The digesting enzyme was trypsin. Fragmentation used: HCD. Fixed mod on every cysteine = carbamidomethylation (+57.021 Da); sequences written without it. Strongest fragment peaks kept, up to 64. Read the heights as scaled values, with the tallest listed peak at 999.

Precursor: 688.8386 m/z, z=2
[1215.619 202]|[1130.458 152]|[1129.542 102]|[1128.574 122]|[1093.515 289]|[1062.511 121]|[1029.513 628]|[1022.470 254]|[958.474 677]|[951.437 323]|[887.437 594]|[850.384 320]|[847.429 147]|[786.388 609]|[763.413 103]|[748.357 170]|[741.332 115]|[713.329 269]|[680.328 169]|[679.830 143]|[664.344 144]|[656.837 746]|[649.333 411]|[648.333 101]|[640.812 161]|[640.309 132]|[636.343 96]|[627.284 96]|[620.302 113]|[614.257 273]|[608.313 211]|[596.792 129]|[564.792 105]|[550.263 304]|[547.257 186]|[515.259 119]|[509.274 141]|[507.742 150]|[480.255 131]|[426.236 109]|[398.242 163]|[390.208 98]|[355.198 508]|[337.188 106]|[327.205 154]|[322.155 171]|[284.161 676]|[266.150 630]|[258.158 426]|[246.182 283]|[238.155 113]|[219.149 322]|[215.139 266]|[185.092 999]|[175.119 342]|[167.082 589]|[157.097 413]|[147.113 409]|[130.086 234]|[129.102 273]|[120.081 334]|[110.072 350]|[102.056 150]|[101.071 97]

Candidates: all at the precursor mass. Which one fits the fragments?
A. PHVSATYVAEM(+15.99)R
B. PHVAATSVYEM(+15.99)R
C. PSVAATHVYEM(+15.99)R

Which one? C, PSVAATHVYEM(+15.99)R. For the b and y ions, the match counts are 3 for A, 7 for B and 17 for C.

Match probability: 0.99
Fragment ions:
102.056  immonium E
110.072  immonium H
157.097  a_2
167.082  b_2-H2O
175.119  y_1
185.092  b_2
258.158  y_2-CH4SO
266.150  b_3-H2O
284.161  b_3
322.155  y_2
327.205  a_4
337.188  b_4-H2O
355.198  b_4
398.242  a_5
426.236  b_5
509.274  b_6-H2O
515.259  y_9-CH4SO²⁺
547.257  y_9²⁺
550.263  y_4-CH4SO
564.792  y_10-CH4SO²⁺
596.792  y_10²⁺
608.313  y_11-CH4SO²⁺
614.257  y_4
636.343  a_7
640.309  y_11²⁺
640.812  y_11²⁺+i
649.333  y_5-CH4SO
656.837  precursor-CH4SO²⁺
664.344  b_7
679.830  precursor-H2O²⁺
680.328  precursor-NH3²⁺
713.329  y_5
763.413  b_8
786.388  y_6-CH4SO
850.384  y_6
887.437  y_7-CH4SO
951.437  y_7
958.474  y_8-CH4SO
1022.470  y_8
1029.513  y_9-CH4SO
1093.515  y_9
1128.574  y_10-CH4SO
1215.619  y_11-CH4SO